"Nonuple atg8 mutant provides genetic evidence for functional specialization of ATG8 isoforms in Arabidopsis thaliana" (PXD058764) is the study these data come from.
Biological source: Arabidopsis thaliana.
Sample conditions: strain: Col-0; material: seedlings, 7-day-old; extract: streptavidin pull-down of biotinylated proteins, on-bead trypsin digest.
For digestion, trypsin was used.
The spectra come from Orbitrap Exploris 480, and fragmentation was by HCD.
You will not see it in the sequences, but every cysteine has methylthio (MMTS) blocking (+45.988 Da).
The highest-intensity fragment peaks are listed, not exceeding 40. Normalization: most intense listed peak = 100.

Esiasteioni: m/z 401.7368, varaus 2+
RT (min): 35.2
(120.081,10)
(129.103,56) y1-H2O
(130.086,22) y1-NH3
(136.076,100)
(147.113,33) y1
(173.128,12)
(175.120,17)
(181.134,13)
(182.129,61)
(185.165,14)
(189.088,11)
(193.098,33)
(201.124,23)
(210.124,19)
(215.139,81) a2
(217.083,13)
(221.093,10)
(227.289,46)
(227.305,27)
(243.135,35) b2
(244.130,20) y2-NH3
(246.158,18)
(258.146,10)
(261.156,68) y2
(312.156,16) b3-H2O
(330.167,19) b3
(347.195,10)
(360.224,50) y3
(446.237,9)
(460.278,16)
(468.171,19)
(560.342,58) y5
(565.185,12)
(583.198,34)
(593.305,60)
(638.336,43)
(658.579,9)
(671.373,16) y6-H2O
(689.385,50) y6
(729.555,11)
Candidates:
  IESIVNK [highly likely]
Mods: none
Molecular formula: C35H63N9O12
Calculated mass: 801.4596 Da
Intensity explained: 44%
Backbone bonds with an ion: 6 of 6
Measured neutral mass: 801.459 Da
Residues the ladder does not order: none